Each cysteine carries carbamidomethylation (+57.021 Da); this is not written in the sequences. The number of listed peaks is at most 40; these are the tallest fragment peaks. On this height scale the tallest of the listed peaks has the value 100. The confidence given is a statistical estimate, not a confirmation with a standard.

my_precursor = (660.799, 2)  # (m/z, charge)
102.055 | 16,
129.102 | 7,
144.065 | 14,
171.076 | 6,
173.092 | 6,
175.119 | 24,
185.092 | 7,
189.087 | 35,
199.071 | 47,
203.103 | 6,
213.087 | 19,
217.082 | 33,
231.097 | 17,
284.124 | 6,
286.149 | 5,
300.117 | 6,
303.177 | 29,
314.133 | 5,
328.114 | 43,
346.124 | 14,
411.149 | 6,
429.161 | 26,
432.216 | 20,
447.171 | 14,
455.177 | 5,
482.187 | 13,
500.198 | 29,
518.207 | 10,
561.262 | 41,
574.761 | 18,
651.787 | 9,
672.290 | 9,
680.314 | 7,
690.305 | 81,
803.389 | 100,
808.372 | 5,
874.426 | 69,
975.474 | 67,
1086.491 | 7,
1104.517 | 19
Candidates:
1) DTQ(+0.98)TALEEEQR (0.99)
Modified residues: deamidation on Q3
Chemical formula: C52H85N15O25
Calculated mass: 1319.5841 Da
Intensity explained: 87%
Protein: Myosin heavy chain, muscle (PSYICH_LOCUS1747, A0A9P0CBR1)
Observed mass: 1319.583 Da
Order taken from the database: D1-T2
Annotation: y1 (175.119) | y2 (303.177) | y3 (432.216) | y4 (561.262) | y5 (690.305) | y6 (803.389) | y7 (874.426) | y8 (975.474) | y9 (1104.517) | b2 (217.082) | b3 (346.124) | b4 (447.171) | b5 (518.207) | y2-NH3 (286.149) | y5-H2O (672.290) | b2-H2O (199.071) | b3-H2O (328.114) | b4-H2O (429.161) | b5-H2O (500.198) | a2 (189.087) | TA internal (173.092) | TQ(+0.98)-CO internal (203.103) | TQ(+0.98)-H2O internal (213.087) | TQ(+0.98) internal (231.097) | Imm-E (102.055)

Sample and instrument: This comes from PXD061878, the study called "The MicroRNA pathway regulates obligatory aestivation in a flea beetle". This sample is of Psylliodes chrysocephalus origin. The sample: material: whole body, adult females (pool of 4). The enzyme used for digestion was trypsin. The peptide ions were fragmented by HCD; the mass spectrometer was Q Exactive.